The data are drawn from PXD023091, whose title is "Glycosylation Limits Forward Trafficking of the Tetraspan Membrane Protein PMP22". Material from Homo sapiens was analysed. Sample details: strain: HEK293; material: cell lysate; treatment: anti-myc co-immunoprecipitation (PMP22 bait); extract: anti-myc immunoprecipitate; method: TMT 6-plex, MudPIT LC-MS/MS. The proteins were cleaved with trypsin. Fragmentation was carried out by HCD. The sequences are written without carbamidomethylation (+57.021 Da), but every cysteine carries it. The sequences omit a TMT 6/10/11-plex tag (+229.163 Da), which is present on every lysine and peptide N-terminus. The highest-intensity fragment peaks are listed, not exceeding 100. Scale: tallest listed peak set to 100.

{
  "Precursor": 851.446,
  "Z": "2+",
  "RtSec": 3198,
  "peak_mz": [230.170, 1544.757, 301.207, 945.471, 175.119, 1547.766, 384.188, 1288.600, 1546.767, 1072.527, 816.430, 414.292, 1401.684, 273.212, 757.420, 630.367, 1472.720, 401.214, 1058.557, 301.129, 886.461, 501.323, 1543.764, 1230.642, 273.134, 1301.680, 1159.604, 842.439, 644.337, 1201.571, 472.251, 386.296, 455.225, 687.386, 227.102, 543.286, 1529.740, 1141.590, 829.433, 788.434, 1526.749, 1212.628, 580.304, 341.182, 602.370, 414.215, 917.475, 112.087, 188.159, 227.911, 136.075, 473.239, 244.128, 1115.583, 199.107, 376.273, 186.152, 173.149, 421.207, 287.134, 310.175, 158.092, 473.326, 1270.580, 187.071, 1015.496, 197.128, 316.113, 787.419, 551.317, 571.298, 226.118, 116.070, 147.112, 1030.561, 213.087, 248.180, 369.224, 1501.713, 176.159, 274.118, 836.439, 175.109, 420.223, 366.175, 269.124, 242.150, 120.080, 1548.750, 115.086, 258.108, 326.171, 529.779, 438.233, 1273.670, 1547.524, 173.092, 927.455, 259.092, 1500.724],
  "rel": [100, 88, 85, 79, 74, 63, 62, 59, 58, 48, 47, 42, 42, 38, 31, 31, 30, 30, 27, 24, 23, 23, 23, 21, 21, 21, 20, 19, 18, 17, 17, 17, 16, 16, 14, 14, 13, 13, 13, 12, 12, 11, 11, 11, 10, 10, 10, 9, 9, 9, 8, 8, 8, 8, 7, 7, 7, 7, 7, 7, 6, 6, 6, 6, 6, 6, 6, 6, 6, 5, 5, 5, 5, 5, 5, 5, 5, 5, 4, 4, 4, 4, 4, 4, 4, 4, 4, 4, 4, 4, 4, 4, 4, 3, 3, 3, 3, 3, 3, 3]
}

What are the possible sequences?
ALSEGEEITAAPER
How sure: almost certain, 99%

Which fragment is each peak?
Imm-R-NH3 at 112.087; y1-NH3 at 158.092; internal TA at 173.092; y1 at 175.119; internal EG at 187.071; internal PE-CO at 199.107; internal TAA-H2O at 226.118; internal PE at 227.102; cleaved tag at 230.170; internal TAA at 244.128; internal EE at 259.092; a1 at 273.212; y2-NH3 at 287.134; b1 at 301.207; internal EGE at 316.113; internal TAAP at 341.182; y3-NH3 at 384.188; a2 at 386.296; y3 at 401.214; b2 at 414.292; y4-NH3 at 455.225; y4 at 472.251; a3 at 473.326; b3 at 501.323; y5 at 543.286; a4 at 602.370; b4 at 630.367; y6 at 644.337; b5 at 687.386; y7 at 757.420; a6 at 788.434; b6 at 816.430; parent-H2O 2+ at 842.439; y8 at 886.461; a7 at 917.475; b7-H2O at 927.455; b7 at 945.471; y9 at 1015.496; a8 at 1030.561; b8 at 1058.557; y10 at 1072.527; b9-H2O at 1141.590; b9 at 1159.604; y11 at 1201.571; b10-H2O at 1212.628; b10 at 1230.642; y12-H2O at 1270.580; y12 at 1288.600; b11 at 1301.680; y13 at 1401.684

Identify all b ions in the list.
b1, b2, b3, b4, b5, b6, b7, b8, b9, b10 and b11.

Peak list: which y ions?
y1, y3, y4, y5, y6, y7, y8, y9, y10, y11, y12 and y13.

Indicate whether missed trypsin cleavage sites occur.
No missed sites.

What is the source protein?
Cilia- and flagella-associated protein 410 (CFAP410, O43822), residues 134 to 147.